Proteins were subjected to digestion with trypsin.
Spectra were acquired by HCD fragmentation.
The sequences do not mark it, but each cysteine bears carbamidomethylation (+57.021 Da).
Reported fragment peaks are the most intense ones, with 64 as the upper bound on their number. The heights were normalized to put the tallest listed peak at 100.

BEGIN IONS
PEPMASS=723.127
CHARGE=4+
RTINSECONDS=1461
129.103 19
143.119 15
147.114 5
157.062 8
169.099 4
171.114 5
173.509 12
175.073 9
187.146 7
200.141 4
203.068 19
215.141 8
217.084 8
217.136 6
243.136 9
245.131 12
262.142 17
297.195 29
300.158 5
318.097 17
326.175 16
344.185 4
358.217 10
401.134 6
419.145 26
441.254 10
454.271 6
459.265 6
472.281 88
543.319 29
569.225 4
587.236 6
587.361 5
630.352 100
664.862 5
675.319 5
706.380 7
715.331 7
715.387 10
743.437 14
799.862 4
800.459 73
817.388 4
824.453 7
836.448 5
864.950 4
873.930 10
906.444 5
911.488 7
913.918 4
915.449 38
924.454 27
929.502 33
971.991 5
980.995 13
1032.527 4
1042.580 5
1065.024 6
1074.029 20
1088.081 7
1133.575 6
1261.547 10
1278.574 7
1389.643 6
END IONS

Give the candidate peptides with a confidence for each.
SDDTPAKPSSSGMKPFLTLEGISAPLDK
Chance of being right: 0.99

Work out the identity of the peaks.
m/z 129.103: y1-H2O
m/z 143.119: internal GI-CO
m/z 147.114: y1
m/z 169.099: internal PA
m/z 171.114: internal GI
m/z 175.073: a2
m/z 187.146: internal LT-CO
m/z 200.141: internal AK
m/z 203.068: b2
m/z 215.141: internal LT
m/z 217.084: internal DT
m/z 217.136: internal PF-CO
m/z 243.136: internal LE
m/z 245.131: internal PF
m/z 262.142: y2
m/z 297.195: internal PAK
m/z 300.158: internal LEG
m/z 318.097: b3
m/z 326.175: internal PLD
m/z 344.185: internal TLE
m/z 358.217: internal PFL
m/z 401.134: b4-H2O
m/z 419.145: b4
m/z 454.271: y4-H2O
m/z 459.265: internal PFLT
m/z 472.281: y4
m/z 543.319: y5
m/z 569.225: b6-H2O
m/z 587.236: b6
m/z 630.352: y6
m/z 715.331: b7
m/z 743.437: y7
m/z 800.459: y8
m/z 817.388: b16^2
m/z 824.453: y24^3
m/z 873.930: b17^2
m/z 911.488: y9-H2O
m/z 915.449: b18-H2O^2
m/z 924.454: b18^2
m/z 929.502: y9
m/z 971.991: b19-H2O^2
m/z 980.995: b19^2
m/z 1042.580: y10
m/z 1065.024: b21-H2O^2
m/z 1074.029: b21^2
m/z 1088.081: y21^2
m/z 1261.547: b13
m/z 1389.643: b14

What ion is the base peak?
Ion: y6. m/z: 630.352. Corresponds to the last 6 residues (SAPLDK), charge 1+.